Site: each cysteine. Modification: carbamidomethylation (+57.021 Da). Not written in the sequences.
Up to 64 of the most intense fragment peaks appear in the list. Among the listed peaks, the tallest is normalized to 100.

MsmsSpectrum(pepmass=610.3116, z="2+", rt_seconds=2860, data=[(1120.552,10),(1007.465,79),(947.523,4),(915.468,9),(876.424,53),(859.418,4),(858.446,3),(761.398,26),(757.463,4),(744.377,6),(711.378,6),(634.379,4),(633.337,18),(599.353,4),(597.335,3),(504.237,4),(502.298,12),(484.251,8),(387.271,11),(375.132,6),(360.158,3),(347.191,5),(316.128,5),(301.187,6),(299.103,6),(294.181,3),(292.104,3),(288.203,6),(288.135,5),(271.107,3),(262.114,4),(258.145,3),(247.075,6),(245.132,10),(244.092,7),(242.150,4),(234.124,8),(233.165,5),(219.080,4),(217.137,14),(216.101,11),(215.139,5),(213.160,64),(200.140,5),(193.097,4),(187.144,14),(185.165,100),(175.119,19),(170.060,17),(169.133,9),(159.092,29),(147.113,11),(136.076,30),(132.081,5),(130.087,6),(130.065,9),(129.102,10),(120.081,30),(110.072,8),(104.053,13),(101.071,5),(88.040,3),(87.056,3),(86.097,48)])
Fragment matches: 175.119 -> y1+, 288.203 -> y2+, 387.271 -> y3+, 502.298 -> y4+, 633.337 -> y5+, 761.398 -> y6+, 876.424 -> y7+, 1007.465 -> y8+, 504.237 -> y8++, 1120.552 -> y9+, 213.160 -> b2+, 744.377 -> y6-NH3+, 185.165 -> a2+, 217.137 -> int(LM-CO), 219.080 -> int(MD-CO), 244.092 -> int(DQ), 245.132 -> int(LM), 247.075 -> int(MD), 360.158 -> int(LMD), 375.132 -> int(MDQ), 86.097 -> Imm-L/I, 88.040 -> Imm-D, 101.071 -> Imm-Q, 104.053 -> Imm-M
Best candidate: VLMDQMDVIR
How sure: 99%
Elemental formula: C51H90N14O16S2 | Theoretical neutral mass: 1218.6101 Da | Mass error: -1.2 ppm | Matched intensity: 63% | Bonds covered: 9 of 9 | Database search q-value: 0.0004 | Stretches of unproven order: none

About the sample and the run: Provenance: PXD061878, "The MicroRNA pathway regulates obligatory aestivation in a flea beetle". Derived from Psylliodes chrysocephalus. Recorded for this sample: material: whole body, adult females (pool of 4). Cleaved with trypsin. These are HCD spectra acquired on Q Exactive.